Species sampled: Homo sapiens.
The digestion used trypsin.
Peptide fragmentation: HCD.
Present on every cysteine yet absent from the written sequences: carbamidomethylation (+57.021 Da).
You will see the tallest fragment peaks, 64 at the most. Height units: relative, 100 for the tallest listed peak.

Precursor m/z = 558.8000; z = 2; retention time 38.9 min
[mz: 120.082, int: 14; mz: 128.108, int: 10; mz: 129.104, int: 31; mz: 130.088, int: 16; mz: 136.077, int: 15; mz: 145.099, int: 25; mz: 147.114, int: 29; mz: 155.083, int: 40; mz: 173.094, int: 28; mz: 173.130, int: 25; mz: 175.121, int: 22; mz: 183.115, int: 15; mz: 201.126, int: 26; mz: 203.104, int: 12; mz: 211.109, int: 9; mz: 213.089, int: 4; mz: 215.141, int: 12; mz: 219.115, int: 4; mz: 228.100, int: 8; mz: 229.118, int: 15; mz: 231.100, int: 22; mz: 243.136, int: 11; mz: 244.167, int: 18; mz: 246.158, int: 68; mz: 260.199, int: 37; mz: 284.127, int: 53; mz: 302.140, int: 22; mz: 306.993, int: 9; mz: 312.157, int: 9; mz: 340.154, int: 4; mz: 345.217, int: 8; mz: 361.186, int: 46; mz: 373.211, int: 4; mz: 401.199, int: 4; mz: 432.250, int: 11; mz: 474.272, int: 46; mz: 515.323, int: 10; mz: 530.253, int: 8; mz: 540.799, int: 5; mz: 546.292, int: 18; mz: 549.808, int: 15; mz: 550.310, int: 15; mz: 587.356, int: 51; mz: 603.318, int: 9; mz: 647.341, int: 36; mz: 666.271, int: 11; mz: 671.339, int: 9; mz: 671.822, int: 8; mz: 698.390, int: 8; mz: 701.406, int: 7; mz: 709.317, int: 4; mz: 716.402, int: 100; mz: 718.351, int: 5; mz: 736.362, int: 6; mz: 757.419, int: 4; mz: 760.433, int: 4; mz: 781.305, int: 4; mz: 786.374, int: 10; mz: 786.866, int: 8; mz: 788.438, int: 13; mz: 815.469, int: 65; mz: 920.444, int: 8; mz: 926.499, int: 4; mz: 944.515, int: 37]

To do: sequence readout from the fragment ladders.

The precursor ion at m/z 558.8000 carries charge 2+, so its neutral mass is 1115.585 Da.

y-ion ladder, read starting at the C-terminus, from H2O plus a proton (19.018):
y1 175.121: +156.103 = R
y2 246.158: +71.037 = A
y3 361.186: +115.028 = tentatively D
y4 474.272: +113.086 = L/I
y5 587.356: +113.084 = L/I
y6 716.402: +129.046 = E
y7 815.469: +99.067 = V
y8 944.515: +129.046 = E
How far from the last y ion to MH+? 172.08 = a gap that may be A + T (this step gives no order)

b-ion ladder, read starting at the N-terminus, from a single proton (1.007):
b2 173.094: +172.087 = a gap that may be A + T (this step gives no order)
b3 302.140: +129.046 = E
b5 530.253: +228.113 = a gap that may be D + L/I, or E + V, or M + P (this step gives no order)

Reading, N- to C-terminus: {172.087}EVELL{115.028}AR (unresolved stretches are given as masses). Any L could be I.

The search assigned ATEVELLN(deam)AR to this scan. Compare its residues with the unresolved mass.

172.087 = AT (calculated 172.085)
115.028 = N(deam) (calculated 115.027)
Whole peptide: calculated 1115.582 Da, measured 1115.585.

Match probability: 0.90
Marked peaks:
m/z 716.402: y6
m/z 246.158: y2
m/z 815.469: y7
m/z 284.127: b3-18
m/z 587.356: y5
m/z 474.272: y4
m/z 361.186: y3
m/z 155.083: b2-18
m/z 944.515: y8
m/z 173.094: b2
m/z 145.099: a2
m/z 231.100: int(TE)
m/z 302.140: b3
m/z 175.121: y1
m/z 215.141: int(EL-28)
m/z 203.104: int(TE-28)
m/z 243.136: int(EL)
m/z 698.390: y6-18
m/z 530.253: b5
m/z 213.089: int(TE-18)
m/z 926.499: y8-18